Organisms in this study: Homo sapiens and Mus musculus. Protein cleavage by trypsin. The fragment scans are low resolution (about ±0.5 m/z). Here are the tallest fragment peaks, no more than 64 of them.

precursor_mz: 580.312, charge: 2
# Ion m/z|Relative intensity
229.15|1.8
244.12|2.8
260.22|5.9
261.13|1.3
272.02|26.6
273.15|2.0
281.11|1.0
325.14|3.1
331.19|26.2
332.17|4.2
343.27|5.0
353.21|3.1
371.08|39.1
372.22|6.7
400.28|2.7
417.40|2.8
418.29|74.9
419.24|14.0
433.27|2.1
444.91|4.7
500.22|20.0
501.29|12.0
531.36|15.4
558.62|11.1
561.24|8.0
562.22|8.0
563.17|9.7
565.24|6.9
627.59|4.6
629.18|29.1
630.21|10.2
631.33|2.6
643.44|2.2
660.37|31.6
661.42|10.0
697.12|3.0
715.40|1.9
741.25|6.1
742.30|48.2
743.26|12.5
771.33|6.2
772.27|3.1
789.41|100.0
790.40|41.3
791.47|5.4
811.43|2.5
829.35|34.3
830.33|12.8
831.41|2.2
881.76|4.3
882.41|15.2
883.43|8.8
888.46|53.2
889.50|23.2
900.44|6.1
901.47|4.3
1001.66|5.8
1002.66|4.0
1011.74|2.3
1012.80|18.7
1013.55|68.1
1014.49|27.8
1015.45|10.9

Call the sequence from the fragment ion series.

Precursor: m/z 580.312; charge: 2+; neutral mass: 1158.609 Da.

y-ion ladder, read starting at the C-terminus, from H2O plus a proton (19.018):
y2 260.22: +241.20 = possibly K/Q + L/I (order not shown)
y3 331.19: +70.97 = A
y4 418.29: +87.10 = S
y5 531.36: +113.07 = L/I
y6 660.37: +129.01 = E
y7 789.41: +129.04 = E
y8 888.46: +99.05 = V
y9 1001.66: +113.20 = L/I
MH+ - last y ion: 157.96 = possibly A + S, or G + T (order not shown)

b ladder (N-terminus first), start = proton (1.007):
b2 272.02: +271.01 = possibly D + R (order not shown)
b3 371.08: +99.06 = V
b4 500.22: +129.14 = E
b5 629.18: +128.96 = E
b6 742.30: +113.12 = L/I
b7 829.35: +87.05 = S
b8 900.44: +71.09 = A
b9 1013.55: +113.11 = L/I
How far from the last b ion to MH+ minus water? 128.06 = K/Q

That gives {157.96}LVEELSAL(K/Q); these steps do not settle the rest. Any L could be I.

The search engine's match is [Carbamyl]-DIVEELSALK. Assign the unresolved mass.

- [Carbamyl]-D: calculated 158.033, observed 157.96
The peptide's calculated mass is 1158.613 Da.

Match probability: 90%
Fragment annotation: a2 (244.12), y2 (260.22), b2 (272.02), y3 (331.19), a3 (343.27), b3-H2O (353.21), b3 (371.08), b3 13C (372.22), y4-H2O (400.28), y4 (418.29), y4 13C (419.24), y8^2+ (444.91), b4 (500.22), y5 (531.36), b5 (629.18), b5 13C (630.21), y6 (660.37), y6 13C (661.42), b6 (742.30), b6 13C (743.26), y7-H2O (771.33), y7 (789.41), y7 13C (790.40), b7-H2O (811.43), b7 (829.35), b7 13C (830.33), b8-H2O (882.41), b8-H2O 13C (883.43), y8 (888.46), y8 13C (889.50), b8 (900.44), b8 13C (901.47), y9 (1001.66), y9 13C (1002.66), b9 (1013.55), b9 13C (1014.49)